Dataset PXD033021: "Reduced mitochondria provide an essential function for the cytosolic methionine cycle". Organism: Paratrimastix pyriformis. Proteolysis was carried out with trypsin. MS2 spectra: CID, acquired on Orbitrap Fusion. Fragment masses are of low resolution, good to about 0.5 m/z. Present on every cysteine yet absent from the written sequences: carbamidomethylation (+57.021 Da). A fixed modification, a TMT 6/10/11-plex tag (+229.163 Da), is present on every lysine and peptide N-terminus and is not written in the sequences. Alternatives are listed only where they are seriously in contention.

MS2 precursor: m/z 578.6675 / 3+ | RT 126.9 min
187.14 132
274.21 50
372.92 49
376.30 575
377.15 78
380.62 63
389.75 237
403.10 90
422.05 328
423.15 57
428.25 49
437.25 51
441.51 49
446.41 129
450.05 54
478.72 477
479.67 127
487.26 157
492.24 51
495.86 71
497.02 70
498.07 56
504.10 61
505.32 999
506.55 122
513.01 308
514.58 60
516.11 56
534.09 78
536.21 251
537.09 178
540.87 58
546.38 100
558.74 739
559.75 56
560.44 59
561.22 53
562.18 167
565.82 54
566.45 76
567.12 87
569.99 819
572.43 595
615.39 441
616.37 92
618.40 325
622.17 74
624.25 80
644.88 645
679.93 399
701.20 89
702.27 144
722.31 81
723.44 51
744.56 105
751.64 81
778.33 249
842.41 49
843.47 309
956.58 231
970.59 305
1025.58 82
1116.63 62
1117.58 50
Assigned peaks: 505.32 = y2; 558.74 = b8^2+; 376.30 = y1; 478.72 = b7^2+; 615.39 = b9^2+; 679.93 = b10^2+; 422.05 = b6^2+; 618.40 = y3; 843.47 = b6; 778.33 = y4; 389.75 = y4^2+; 956.58 = b7; 446.41 = y5^2+; 744.56 = b5; 377.15 = y1 M+1; 495.86 = y6^2+; 1116.63 = b8; 437.25 = y5-18^2+; 1117.58 = b8 M+1; 428.25 = b2-17; 372.92 = b5^2+
Putative peptide: NTLADVLCLEK [confident]
Elemental formula: C70[13C]8H134N16[15N]2O23S | Error: +0.4 ppm | Cleavages seen: 6 of 10 | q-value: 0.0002 | Source protein: Vacuolar protein sorting-associated protein 35 (PAPYR_12477, A0ABQ8U1U7) | Residues: 435-445 | Organism: Paratrimastix pyriformis